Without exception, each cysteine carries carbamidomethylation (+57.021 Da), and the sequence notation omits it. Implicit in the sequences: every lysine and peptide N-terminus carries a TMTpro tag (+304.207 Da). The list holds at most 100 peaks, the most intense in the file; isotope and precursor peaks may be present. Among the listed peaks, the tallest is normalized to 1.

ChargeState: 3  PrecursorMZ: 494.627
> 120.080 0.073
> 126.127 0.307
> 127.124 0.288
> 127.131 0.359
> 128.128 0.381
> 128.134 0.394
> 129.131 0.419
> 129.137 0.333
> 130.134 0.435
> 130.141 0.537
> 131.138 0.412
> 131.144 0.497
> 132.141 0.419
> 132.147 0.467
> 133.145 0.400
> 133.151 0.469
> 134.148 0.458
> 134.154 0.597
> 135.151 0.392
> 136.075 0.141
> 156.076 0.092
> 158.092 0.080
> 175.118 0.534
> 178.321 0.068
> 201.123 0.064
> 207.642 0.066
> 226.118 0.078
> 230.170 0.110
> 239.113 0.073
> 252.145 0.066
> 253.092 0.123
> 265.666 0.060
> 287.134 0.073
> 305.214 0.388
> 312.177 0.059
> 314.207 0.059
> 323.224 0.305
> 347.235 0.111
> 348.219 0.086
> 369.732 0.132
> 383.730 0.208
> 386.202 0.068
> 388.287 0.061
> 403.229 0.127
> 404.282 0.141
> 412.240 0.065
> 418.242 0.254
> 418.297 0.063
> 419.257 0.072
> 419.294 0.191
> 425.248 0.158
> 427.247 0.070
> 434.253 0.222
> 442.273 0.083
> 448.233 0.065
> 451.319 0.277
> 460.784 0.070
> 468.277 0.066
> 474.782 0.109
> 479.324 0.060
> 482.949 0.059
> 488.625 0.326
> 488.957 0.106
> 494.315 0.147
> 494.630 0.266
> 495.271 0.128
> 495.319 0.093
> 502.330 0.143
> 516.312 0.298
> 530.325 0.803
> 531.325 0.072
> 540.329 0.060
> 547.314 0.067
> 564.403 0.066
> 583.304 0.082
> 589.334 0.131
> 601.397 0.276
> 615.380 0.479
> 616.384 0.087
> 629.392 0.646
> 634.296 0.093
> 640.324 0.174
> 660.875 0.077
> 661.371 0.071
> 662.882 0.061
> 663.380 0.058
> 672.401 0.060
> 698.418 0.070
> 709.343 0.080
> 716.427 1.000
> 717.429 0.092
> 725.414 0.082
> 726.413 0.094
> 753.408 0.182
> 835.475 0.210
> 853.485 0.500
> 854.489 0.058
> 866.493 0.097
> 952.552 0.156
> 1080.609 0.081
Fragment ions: 126.127 is reporter ion; 127.124 is reporter ion; 127.131 is reporter ion; 128.128 is reporter ion; 128.134 is reporter ion; 129.131 is reporter ion; 129.137 is reporter ion; 130.134 is reporter ion; 130.141 is reporter ion; 131.138 is reporter ion; 131.144 is reporter ion; 132.141 is reporter ion; 132.147 is reporter ion; 133.145 is reporter ion; 133.151 is reporter ion; 134.148 is reporter ion; 134.154 is reporter ion; 135.151 is reporter ion; 158.092 is y(1)-17; 175.118 is y(1); 201.123 is int. TV; 239.113 is int. HT; 287.134 is y(2)-17; 305.214 is intact tag; 314.207 is int. TVL; 383.730 is b(4)^2; 386.202 is y(3)-17; 403.229 is y(3); 418.242 is y(7)-18^2; 425.248 is b(5)-18^2; 427.247 is y(7)^2; 434.253 is b(5)^2; 474.782 is b(6)-18^2; 488.625 is p-18^3; 488.957 is p-18^3 isotope; 494.630 is p^3; 502.330 is a(2); 516.312 is y(4); 530.325 is b(2); 531.325 is b(2) isotope; 540.329 is b(7)^2; 601.397 is a(3); 615.380 is y(5); 616.384 is y(5) isotope; 629.392 is b(3); 698.418 is y(6)-18; 716.427 is y(6); 717.429 is y(6) isotope; 835.475 is y(7)-18; 853.485 is y(7); 854.489 is y(7) isotope; 952.552 is y(8); 1080.609 is y(9)
Top candidate: PQVHTVLVER [99%]
Modifications: only the fixed ones
Theoretical neutral mass: 1480.8687 Da
Intensity explained: 77%
Protein match: Cytoplasmic dynein 1 heavy chain 1 (DYNC1H1, Q14204)
Residues: 72-81
Taxon: Homo sapiens
Specificity: one end was not made by the enzyme
Residues whose order the peaks leave open: V8-E9

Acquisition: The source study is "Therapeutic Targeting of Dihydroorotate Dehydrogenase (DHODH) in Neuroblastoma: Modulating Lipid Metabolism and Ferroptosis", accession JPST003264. The sample material stems from Homo sapiens. The study tests whether the multi-kinase inhibitor Regorafenib acts through DHODH inhibition in neuroblastoma. Proteomes of SK-N-BE(2)C cells treated with Regorafenib or DMSO were compared with DHODH shRNA knockdown and LacZ control cells, three biological replicates each. All samples were multiplexed in one TMTpro 18-plex set and fractionated. Experimental condition: strain: SK-N-BE(2)C; material: cells; medium: DMEM with 10% fetal bovine serum; mixed conditions: Regorafenib vs DMSO vehicle, DHODH shRNA knockdown vs LacZ control; fraction: fraction 7. The peptides result from digestion with trypsin. MS instrument: Orbitrap Fusion Lumos | fragmentation: HCD.